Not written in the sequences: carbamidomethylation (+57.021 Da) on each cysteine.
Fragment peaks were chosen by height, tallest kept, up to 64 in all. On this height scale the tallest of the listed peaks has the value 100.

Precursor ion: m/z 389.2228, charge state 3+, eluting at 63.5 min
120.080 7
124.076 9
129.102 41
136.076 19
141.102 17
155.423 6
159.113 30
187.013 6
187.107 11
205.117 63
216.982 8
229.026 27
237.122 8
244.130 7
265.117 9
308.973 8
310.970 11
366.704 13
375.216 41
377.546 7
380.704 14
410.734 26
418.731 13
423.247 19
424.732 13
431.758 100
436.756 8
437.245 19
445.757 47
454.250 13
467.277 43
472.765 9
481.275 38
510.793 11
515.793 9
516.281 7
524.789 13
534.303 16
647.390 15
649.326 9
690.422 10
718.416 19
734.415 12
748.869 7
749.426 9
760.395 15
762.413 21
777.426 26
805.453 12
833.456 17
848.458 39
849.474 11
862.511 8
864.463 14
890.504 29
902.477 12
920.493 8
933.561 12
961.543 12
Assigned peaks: 205.117 [y2 +SV] | 244.130 [b2 +KD] | 777.426 [b6] | 890.504 [b7 +L] | 445.757 [b7++] | 961.543 [b8 +A] | 481.275 [b8++] | 524.789 [b9++ +S] | 187.107 [y2-H2O] | 760.395 [b6-NH3] | 380.704 [b6-NH3++] | 436.756 [b7-H2O++] | 437.245 [b7-NH3++] | 472.765 [b8-NH3++] | 516.281 [b9-NH3++] | 749.426 [a6] | 862.511 [a7] | 534.303 [internal LRTY] | 136.076 [immonium Y]
Assignment: KDLRTYLASV [99%]
PTMs: none
Calculated mass: 1164.6503 Da
Mass error: -3.2 ppm
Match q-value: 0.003
From protein: Myc box-dependent-interacting protein 1 (BIN1, O00499)
Position in protein: 63-72
Species: Homo sapiens
Observed mass: 1164.647 Da
Stretches of unproven order: K1-D2, L3-Y6

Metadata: Taxonomy: Homo sapiens. The sample: material: frontal cortex; clinical group: Alzheimer's disease. The protein sample was treated with Lys-N for digestion. Peptides were fragmented with HCD and the spectra were recorded on Orbitrap Eclipse.